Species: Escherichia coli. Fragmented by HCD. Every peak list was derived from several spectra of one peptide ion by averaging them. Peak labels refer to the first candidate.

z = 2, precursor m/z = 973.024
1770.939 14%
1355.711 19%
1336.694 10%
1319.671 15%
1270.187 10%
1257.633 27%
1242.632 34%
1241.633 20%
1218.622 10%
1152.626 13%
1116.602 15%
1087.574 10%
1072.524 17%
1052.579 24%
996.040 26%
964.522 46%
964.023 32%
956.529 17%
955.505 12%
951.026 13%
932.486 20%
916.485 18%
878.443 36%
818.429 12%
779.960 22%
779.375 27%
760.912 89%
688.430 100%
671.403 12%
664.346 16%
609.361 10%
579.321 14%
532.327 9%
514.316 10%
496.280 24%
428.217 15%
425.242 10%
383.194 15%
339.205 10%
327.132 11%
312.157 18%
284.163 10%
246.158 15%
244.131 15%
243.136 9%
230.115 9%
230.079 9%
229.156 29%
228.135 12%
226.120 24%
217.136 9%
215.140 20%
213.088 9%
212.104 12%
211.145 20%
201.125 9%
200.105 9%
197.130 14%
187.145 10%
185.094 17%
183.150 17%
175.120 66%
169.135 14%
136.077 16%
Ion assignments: 175.120: y1 +R, 688.430: y5, 1336.694: y11, 760.912: y13²⁺ +AL, 818.429: y14²⁺ +D, 916.485: y16²⁺ +PV, 211.145: b2 +LP, 425.242: b4 +VD, 496.280: b5 +A, 609.361: b6 +L, 1257.633: b12, 1770.939: b16, 671.403: y5-NH3, 956.529: y8-NH3, 1087.574: y9-NH3, 1218.622: y10-NH3, 1319.671: y11-NH3, 183.150: a2, 964.023: parent-H2O²⁺, 964.522: parent-NH3²⁺, 169.135: int PV-CO, 187.145: int LT-CO, 197.130: int PV, 215.140: int LT, 312.157: int PVD, 383.194: int PVDA, 514.316: int FPLR
Call: LPVDALTMMGLDFPLRR (confidence 99%)
Elemental formula: C87H145N23O23S2 | Protein match: N-acetyl-D-glucosamine kinase (nagK, P75959) | Protein positions: 160-176 | Taxon: Escherichia coli | Order not fixed by the main ion series: T7-D12, F13-R16